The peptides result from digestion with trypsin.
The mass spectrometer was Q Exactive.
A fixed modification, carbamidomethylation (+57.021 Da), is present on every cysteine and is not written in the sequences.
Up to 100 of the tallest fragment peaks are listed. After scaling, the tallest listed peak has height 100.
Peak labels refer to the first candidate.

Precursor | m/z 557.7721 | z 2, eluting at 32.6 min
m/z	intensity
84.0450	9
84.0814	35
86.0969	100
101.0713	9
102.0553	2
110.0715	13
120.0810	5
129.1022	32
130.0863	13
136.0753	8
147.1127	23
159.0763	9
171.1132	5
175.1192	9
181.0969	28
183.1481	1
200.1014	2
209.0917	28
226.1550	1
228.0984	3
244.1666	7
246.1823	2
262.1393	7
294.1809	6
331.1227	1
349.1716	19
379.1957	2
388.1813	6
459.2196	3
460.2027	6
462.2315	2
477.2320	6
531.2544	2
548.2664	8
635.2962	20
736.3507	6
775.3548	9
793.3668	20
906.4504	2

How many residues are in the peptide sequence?
Peptide length = 11 residues.

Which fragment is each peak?
147.1127 y1 +K; 262.1393 y2 +D; 349.1716 y3 +S; 477.2320 y4 +Q; 548.2664 y5 +A; 635.2962 y6 +S; 736.3507 y7 +T; 793.3668 y8 +G; 906.4504 y9 +I; 209.0917 b2 +(pyro)-QP; 379.1957 b4 +IG; 129.1022 y1-H2O; 130.0863 y1-NH3; 459.2196 y4-H2O; 460.2027 y4-NH3; 775.3548 y8-H2O; 388.1813 y8-H2O++; 462.2315 b5-H2O; 84.0450 a1; 181.0969 a2; 294.1809 a3; 159.0763 internal GT; 171.1132 internal IG; 200.1014 internal AQ; 331.1227 internal QSD; 84.0814 immonium K-NH3; 86.0969 immonium L/I; 101.0713 immonium Q

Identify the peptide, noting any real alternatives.
(pyro)-QPIGTSAQSDK (prob. 99%)

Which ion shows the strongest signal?
Assignment for m/z 86.0969: immonium L/I, i.e. the immonium ion of leucine or isoleucine.

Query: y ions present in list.
y1, y2, y3, y4, y5, y6, y7, y8 and y9.

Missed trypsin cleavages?
No site was missed.